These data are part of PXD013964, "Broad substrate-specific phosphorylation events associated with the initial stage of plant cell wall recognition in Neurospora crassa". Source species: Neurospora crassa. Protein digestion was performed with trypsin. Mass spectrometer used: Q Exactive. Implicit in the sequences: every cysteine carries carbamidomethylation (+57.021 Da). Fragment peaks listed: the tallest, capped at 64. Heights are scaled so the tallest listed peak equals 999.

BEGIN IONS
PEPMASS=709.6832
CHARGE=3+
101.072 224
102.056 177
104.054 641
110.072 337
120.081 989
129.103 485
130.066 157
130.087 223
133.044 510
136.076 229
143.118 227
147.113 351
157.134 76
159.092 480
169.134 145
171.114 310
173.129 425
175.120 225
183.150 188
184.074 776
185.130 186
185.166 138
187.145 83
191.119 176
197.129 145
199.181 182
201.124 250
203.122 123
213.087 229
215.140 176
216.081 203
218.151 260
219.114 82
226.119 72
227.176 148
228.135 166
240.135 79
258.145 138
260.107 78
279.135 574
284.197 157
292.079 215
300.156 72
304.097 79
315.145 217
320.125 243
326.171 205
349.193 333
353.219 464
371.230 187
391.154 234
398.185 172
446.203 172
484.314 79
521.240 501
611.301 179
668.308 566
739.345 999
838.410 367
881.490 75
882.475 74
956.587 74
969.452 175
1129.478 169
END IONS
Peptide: IGLSIWQTVCMVAFGDMAK, very high, 99%
Mods: only the fixed ones; Formula: C95H151N23O26S3; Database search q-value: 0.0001; Species: Neurospora crassa
Peaks accounted for: immonium Q at 101.072 | immonium M at 104.054 | immonium F at 120.081 | y(1)-H2O at 129.103 | y(1)-NH3 at 130.087 | immonium C(cam) at 133.044 | a(2) at 143.118 | y(1) at 147.113 | immonium W at 159.092 | b(2) at 171.114 | internal AF-CO at 191.119 | y(2)-NH3 at 201.124 | y(2) at 218.151 | internal AF at 219.114 | internal GLS-H2O at 240.135 | internal GLS at 258.145 | internal VC at 260.107 | b(3) at 284.197 | internal CM at 292.079 | internal GDM at 304.097 | internal WQ at 315.145 | internal FGD at 320.125 | y(3) at 349.193 | b(4)-H2O at 353.219 | b(4) at 371.230 | y(4)-H2O at 446.203 | b(5) at 484.314 | y(5) at 521.240 | y(6) at 668.308 | y(7) at 739.345 | y(8) at 838.410 | b(8)-H2O at 881.490 | b(8)-NH3 at 882.475 | y(9) at 969.452 | y(10) at 1129.478